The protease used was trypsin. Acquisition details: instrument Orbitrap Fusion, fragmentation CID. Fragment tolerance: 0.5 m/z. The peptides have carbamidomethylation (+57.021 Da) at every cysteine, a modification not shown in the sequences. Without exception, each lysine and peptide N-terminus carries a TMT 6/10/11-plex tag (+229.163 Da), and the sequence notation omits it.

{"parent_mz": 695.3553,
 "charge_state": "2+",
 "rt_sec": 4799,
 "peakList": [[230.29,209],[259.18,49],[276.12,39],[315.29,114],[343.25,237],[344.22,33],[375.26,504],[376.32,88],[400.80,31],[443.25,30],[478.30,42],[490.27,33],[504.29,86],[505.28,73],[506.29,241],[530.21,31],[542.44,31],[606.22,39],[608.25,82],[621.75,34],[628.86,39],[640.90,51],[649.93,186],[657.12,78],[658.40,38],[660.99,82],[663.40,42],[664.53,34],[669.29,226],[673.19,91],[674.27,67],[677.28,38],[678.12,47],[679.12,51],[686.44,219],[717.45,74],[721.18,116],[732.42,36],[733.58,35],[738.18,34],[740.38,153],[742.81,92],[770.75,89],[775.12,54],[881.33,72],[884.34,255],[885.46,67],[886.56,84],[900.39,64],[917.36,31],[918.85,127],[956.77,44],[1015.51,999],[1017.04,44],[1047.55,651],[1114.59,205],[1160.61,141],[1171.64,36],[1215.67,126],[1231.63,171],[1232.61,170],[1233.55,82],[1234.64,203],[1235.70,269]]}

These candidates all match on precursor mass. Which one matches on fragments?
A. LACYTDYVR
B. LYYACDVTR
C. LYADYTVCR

Pick B, LYYACDVTR.

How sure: very high, 99%
Peaks accounted for:
1015.51,b_6+
1047.55,y_8+
375.26,y_3+
884.34,y_7+
506.29,b_2+
343.25,b_1+
669.29,b_3+
686.44,precursor-H2O++
1114.59,b_7+
740.38,b_4+
1215.67,b_8+
721.18,y_6+
315.29,a_1+
376.32,y_3+ isotope
885.46,y_7+ isotope
900.39,b_5+
259.18,y_2-NH3+
478.30,a_2+
276.12,y_2+
490.27,y_4+